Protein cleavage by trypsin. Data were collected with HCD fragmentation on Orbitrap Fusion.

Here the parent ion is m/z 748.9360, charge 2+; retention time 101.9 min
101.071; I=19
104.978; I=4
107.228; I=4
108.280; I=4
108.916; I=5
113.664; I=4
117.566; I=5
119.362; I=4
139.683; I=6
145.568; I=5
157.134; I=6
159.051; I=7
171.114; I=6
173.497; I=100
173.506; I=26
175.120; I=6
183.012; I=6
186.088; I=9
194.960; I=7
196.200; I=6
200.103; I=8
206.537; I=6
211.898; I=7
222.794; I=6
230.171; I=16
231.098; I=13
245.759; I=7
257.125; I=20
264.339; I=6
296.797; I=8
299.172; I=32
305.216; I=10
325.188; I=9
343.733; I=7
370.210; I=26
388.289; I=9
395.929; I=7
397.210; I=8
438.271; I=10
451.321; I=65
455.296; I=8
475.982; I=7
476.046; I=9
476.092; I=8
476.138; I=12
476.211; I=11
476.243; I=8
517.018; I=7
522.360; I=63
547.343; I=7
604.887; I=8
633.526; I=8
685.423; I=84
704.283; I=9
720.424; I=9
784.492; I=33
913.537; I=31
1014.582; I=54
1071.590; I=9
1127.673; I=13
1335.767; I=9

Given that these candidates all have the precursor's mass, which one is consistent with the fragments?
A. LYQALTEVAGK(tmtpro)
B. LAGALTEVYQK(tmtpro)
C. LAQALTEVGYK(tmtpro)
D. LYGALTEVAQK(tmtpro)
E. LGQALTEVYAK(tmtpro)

E, i.e. LGQALTEVYAK(tmtpro). Matched b and y ions stand at 2 for A, 2 for B, 1 for C, 1 for D and 10 for E.

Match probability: 99%
Peak annotations: 451.321 -> y(1)+ | 522.360 -> y(2)+ | 685.423 -> y(3)+ | 784.492 -> y(4)+ | 913.537 -> y(5)+ | 1014.582 -> y(6)+ | 1127.673 -> y(7)+ | 171.114 -> b(2)+ | 299.172 -> b(3)+ | 370.210 -> b(4)+ | 186.088 -> internal-GQ | 200.103 -> internal-QA | 231.098 -> internal-TE | 257.125 -> internal-GQA | 101.071 -> Imm-Q | 305.216 -> whole tag